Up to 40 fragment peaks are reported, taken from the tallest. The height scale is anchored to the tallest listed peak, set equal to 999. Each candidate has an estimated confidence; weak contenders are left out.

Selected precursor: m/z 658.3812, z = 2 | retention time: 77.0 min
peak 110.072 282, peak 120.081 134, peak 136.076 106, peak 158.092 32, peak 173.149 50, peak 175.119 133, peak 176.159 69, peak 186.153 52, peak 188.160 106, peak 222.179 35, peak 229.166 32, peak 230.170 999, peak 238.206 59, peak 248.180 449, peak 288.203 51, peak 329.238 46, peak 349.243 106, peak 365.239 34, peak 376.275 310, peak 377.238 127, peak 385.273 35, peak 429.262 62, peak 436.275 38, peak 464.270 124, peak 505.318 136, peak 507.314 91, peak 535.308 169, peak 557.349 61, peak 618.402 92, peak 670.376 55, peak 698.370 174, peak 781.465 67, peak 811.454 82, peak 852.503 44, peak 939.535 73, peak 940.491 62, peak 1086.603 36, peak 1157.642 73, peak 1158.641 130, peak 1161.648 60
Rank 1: (+229.16)-FSAYLEK(+229.16)
ID confidence: firm, 99%
Modified residues: a TMT 6/10/11-plex tag on the N-terminus and a TMT 6/10/11-plex tag on K7
Theoretical neutral mass: 1314.7589 Da
Intensity explained: 61%
Bond coverage: 6 of 6
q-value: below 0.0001
Protein: Alpha-1,4 glucan phosphorylase (PYGM, B9A9U9)
Location: 546-552
Precursor neutral mass: 1314.748 Da
Residues the ladder does not order: none
Explained peaks:
376.275 → y1
505.318 → y2
618.402 → y3
781.465 → y4
852.503 → y5
939.535 → y6
377.238 → b1
464.270 → b2
535.308 → b3
698.370 → b4
811.454 → b5
940.491 → b6
349.243 → a1
436.275 → a2
507.314 → a3
670.376 → a4
120.081 → imm(F)
136.076 → imm(Y)
230.170 → whole tag

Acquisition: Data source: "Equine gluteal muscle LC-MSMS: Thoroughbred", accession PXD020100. The analysed material came from Equus caballus. Sample details: strain: Thoroughbred; material: gluteus medius muscle; mixed groups: 5 RER-susceptible and 5 control horses in one TMT11 multiplex. Protein digestion was performed with trypsin. Source instrument: Q Exactive HF.